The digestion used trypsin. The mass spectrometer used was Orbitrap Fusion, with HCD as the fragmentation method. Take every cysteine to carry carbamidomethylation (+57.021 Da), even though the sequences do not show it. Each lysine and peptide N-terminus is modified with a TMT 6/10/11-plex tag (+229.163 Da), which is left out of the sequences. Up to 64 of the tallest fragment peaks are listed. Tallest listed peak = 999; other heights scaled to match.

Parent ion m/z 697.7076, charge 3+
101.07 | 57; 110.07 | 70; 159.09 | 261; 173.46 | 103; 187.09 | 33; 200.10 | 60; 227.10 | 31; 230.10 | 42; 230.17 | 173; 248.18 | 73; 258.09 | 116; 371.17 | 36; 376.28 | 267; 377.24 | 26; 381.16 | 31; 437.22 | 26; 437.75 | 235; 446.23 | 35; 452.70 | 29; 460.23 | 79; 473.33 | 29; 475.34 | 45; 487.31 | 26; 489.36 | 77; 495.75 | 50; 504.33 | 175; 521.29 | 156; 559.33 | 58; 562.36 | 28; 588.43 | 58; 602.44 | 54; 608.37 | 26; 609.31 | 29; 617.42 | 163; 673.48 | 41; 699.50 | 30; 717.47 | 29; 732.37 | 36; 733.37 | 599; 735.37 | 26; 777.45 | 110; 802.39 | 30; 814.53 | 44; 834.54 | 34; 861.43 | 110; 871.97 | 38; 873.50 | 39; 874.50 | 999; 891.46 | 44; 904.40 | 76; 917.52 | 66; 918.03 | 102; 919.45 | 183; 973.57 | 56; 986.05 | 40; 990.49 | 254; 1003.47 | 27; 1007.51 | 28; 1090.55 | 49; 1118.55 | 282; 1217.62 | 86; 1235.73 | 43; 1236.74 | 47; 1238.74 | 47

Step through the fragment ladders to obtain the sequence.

The precursor appears at m/z 697.7076 with charge 3+; its neutral mass is 2090.101 Da.

y ladder, starting at 19.018 for water plus a proton, read from the C-terminus:
y1 376.28: +357.26 = K(+229.16)
y2 504.33: +128.05 = Q
y3 617.42: +113.09 = L/I
y4 777.45: +160.03 = C(+57.02)
y5 874.50: +97.05 = P
y6 973.57: +99.07 = V
Spacing between the final y ion and MH+: 1117.54 = a stretch that the mass alone does not identify

b ions read from the N-terminal end; the starting point is a proton (1.007):
b1 377.24: +376.23 = F with the terminal +229.16
b3 521.29: +144.05 = possibly G + S
b5 733.37: +212.08 = possibly D + P
b6 919.45: +186.08 = W
b7 990.49: +71.04 = A
b8 1118.55: +128.06 = Q
b9 1217.62: +99.07 = V

Result: F<144.05><212.08>WAQVPCLQK, incomplete where a mass is shown. Leu and Ile weigh the same, so both are written L.

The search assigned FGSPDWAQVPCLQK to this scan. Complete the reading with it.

GS accounts for the 144.05 gap (calc. 144.053).
PD accounts for the 212.08 gap (calc. 212.080).
Peptide mass: 2090.102 Da (calculated).

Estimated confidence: 0.99
Fragment matches: 874.50 is y5, 733.37 is b5, 1118.55 is b8, 376.28 is y1, 159.09 is immonium W, 990.49 is b7, 437.75 is y5²⁺, 919.45 is b6, 504.33 is y2, 230.17 is cleaved tag, 617.42 is y3, 521.29 is b3, 258.09 is internal PC, 777.45 is y4, 1217.62 is b9, 200.10 is internal AQ, 101.07 is immonium Q, 973.57 is y6, 1090.55 is a8, 891.46 is a6, 230.10 is internal PC-CO, 371.17 is internal PCL, 377.24 is b1, 487.31 is y2-NH3